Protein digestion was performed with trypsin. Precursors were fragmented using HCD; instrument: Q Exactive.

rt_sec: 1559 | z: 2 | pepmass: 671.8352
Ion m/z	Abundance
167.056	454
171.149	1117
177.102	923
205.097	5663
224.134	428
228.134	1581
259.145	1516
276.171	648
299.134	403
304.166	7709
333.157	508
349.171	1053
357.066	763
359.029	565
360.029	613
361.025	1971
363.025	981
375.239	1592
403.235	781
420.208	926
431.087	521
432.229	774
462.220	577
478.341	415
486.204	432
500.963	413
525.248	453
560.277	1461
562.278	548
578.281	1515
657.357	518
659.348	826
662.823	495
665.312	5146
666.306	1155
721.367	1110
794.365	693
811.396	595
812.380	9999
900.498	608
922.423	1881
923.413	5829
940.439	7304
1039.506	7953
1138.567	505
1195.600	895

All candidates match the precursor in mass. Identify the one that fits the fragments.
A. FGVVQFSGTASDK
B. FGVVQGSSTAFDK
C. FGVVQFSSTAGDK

Candidate A.

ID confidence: confident
Annotation:
| m/z | ion |
|---|---|
| 812.380 | y8 |
| 1039.506 | y10 |
| 304.166 | b3 |
| 940.439 | y9 |
| 923.413 | y9-NH3 |
| 205.097 | b2 |
| 665.312 | y7 |
| 922.423 | y9-H2O |
| 375.239 | a4 |
| 228.134 | internal-VQ |
| 578.281 | y6 |
| 349.171 | y3 |
| 420.208 | y4 |
| 177.102 | a2 |
| 1195.600 | y12 |
| 403.235 | b4 |
| 794.365 | y8-H2O |
| 276.171 | a3 |
| 333.157 | y7²⁺ |
| 1138.567 | y11 |